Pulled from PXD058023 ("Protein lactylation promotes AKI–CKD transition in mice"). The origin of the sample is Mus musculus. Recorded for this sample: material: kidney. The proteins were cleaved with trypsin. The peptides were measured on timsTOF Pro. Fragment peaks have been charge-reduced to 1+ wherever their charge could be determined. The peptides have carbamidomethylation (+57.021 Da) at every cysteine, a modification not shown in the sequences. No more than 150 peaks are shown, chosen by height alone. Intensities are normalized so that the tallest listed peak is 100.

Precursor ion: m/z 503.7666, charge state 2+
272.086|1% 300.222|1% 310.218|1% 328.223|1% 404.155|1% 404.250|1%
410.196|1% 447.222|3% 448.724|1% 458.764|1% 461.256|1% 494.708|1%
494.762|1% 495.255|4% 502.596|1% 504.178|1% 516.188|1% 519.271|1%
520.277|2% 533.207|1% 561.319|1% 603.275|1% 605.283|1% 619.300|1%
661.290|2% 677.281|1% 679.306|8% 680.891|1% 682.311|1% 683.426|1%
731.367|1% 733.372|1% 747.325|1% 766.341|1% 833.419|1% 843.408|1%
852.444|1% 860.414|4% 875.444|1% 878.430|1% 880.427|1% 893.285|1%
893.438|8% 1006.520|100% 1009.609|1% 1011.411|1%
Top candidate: IK[hydroxyisobutyryl]CDKEK
Match confidence: probable
Error: +2.1 ppm; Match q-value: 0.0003; From protein: Endoplasmin (Hsp90b1, P08113); Location: 136-142; Organism: Mus musculus; Neutral mass: 1005.519 Da; Stretches of unproven order: none
Interpreted peaks: 328.223 b2, 404.250 y3, 447.222 y6^2, 494.762 parent-H2O^2, 495.255 parent-NH3^2, 519.271 y4, 603.275 b4, 661.290 y5-H2O, 679.306 y5, 731.367 b5, 860.414 b6, 893.438 y6, 1006.520 parent